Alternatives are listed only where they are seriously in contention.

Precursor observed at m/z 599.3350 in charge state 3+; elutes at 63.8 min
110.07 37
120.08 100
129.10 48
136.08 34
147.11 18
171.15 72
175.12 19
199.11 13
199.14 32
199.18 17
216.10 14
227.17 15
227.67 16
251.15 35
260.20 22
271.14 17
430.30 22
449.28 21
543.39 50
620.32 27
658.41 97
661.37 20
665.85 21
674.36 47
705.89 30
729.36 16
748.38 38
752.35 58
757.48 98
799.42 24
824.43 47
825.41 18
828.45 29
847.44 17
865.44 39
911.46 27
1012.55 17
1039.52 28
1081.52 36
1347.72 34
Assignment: VVLHPN(+0.98)YSQVDIGLIK
Confidence in the match: 98%
Modifications: deamidation on N6; Error: -2.7 ppm; Intensity explained: 64%; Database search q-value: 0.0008; Neutral mass: 1794.983 Da; Order taken from the database: L3-H4, P5-N6, G13-L14
Peak annotations:
imm H 110.07
y1-H2O 129.10
imm Y 136.08
y1 147.11
a2 171.15
b2 199.14
internal LI-CO 199.18
internal SQ 216.10
internal LI 227.17
internal LH 251.15
y2 260.20
y4 430.30
b4 449.28
y5 543.39
y6 658.41
b6 661.37
y12-NH3(2+) 665.85
y12(2+) 674.36
y7 757.48
y14(2+) 799.42
b7 824.43
b8 911.46
b9 1039.52
y12 1347.72

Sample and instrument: The sample comes from Homo sapiens. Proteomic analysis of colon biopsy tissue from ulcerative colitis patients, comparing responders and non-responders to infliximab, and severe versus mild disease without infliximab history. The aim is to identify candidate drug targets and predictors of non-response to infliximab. Sample details: material: colon biopsy tissue; clinical group: severe ulcerative colitis; treatment: none (no infliximab history). Peptides were generated by digestion with trypsin. Fragmentation was carried out by HCD, with Orbitrap Exploris 480 as the instrument.